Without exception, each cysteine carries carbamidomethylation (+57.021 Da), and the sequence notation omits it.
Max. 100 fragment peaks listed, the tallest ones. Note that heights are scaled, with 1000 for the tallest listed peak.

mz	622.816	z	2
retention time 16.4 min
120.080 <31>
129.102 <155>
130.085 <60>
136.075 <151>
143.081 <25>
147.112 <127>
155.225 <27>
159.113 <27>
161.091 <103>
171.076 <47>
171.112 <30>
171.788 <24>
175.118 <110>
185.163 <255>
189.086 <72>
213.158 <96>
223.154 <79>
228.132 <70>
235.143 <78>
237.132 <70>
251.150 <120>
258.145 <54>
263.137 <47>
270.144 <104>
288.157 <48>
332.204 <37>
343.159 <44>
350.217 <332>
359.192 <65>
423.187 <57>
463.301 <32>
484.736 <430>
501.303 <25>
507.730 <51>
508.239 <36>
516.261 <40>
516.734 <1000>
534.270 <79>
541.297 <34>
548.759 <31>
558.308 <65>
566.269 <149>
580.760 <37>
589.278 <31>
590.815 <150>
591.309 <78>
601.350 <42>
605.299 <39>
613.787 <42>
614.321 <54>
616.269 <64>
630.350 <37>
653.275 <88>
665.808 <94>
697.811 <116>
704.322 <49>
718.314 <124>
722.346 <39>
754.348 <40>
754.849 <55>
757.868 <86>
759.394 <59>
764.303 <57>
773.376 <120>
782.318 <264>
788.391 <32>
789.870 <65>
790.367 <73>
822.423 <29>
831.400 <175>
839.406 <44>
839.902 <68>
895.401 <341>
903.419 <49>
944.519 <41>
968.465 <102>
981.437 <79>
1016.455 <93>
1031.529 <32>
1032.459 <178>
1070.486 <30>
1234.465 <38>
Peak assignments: {"147.11": "y_1", "423.19": "y_3", "653.28": "y_5", "782.32": "y_6", "895.40": "y_7", "1032.46": "y_8", "516.73": "y_8²⁺", "566.27": "y_9²⁺", "213.16": "b_2", "350.22": "b_3", "463.30": "b_4", "822.42": "b_7", "129.10": "y_1-H2O", "130.09": "y_1-NH3", "258.15": "y_2-H2O", "359.19": "y_3-CH4SO", "589.28": "y_5-CH4SO", "764.30": "y_6-H2O", "831.40": "y_7-CH4SO", "968.47": "y_8-CH4SO", "484.74": "y_8-CH4SO²⁺", "507.73": "y_8-H2O²⁺", "534.27": "y_9-CH4SO²⁺", "332.20": "b_3-H2O", "185.16": "a_2", "223.15": "int. HL-CO", "237.13": "int. VH", "251.15": "int. HL"}
Suggested sequence: IVHLETEM[+15.9949]EK - confident, 99%
Monoisotopic mass: 1243.6118 Da; Explained intensity: 58%; Bond coverage: 7 of 9; Protein match: Spindle-defective protein 5 (spd-5, P91349); Location: 903-912; Organism: Caenorhabditis elegans; Precursor neutral mass: 1243.617 Da

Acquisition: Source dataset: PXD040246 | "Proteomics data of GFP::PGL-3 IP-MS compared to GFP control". The sample derives from Caenorhabditis elegans. Sample details: material: embryos; treatment: heat stress (26 °C); extract: GFP-Trap immunoprecipitation. Proteolytic enzyme: trypsin. Instrument: Orbitrap Exploris 480 (fragmentation by HCD).